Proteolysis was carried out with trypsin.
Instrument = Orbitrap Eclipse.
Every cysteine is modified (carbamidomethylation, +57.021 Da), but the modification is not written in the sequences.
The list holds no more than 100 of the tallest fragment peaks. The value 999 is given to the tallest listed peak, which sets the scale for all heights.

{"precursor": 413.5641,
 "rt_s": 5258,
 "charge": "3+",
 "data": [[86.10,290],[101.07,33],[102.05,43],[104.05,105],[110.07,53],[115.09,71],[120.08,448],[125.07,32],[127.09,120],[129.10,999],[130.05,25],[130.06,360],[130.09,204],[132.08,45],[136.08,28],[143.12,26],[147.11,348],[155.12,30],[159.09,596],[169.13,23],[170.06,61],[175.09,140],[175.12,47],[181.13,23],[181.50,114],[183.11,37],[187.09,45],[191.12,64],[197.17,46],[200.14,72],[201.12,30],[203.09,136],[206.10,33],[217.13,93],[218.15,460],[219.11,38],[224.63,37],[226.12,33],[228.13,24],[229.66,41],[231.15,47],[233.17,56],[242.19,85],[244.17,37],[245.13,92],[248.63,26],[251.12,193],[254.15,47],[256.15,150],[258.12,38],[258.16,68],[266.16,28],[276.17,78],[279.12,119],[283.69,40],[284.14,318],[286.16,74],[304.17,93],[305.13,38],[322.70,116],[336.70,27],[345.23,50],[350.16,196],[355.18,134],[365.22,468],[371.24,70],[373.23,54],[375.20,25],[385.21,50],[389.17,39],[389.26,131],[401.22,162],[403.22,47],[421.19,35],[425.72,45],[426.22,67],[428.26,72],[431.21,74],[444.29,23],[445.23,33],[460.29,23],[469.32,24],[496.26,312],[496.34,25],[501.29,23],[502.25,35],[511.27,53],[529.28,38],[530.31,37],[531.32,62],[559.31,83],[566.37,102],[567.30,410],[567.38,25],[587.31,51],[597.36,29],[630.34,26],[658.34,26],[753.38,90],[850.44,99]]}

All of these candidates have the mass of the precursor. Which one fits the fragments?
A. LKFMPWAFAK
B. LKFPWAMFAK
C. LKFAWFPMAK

LKFPWAMFAK, listed as B. b and y ions matched to peaks: 9 for A, 14 for B and 8 for C.

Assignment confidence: confident
Assignments:
147.11 y1
218.15 y2
365.22 y3
183.11 y3 2+
496.26 y4
248.63 y4 2+
567.30 y5
753.38 y6
850.44 y7
425.72 y7 2+
242.19 b2
389.26 b3
336.70 b5 2+
511.27 b8 2+
129.10 y1-H2O
130.09 y1-NH3
200.14 y2-H2O
201.12 y2-NH3
371.24 b3-H2O
175.09 internal-AM-CO
191.12 internal-FA-CO
203.09 internal-AM
217.13 internal-FP-CO
219.11 internal-FA
245.13 internal-FP
251.12 internal-MF-CO
256.15 internal-PW-CO
258.12 internal-WA
276.17 internal-KF
279.12 internal-MF
284.14 internal-PW
350.16 internal-AMF
355.18 internal-PWA
373.23 internal-KFP
389.17 internal-WAM
421.19 internal-AMFA
431.21 internal-FPW
502.25 internal-FPWA
559.31 internal-KFPW
86.10 Imm-L/I
104.05 Imm-M
120.08 Imm-F
159.09 Imm-W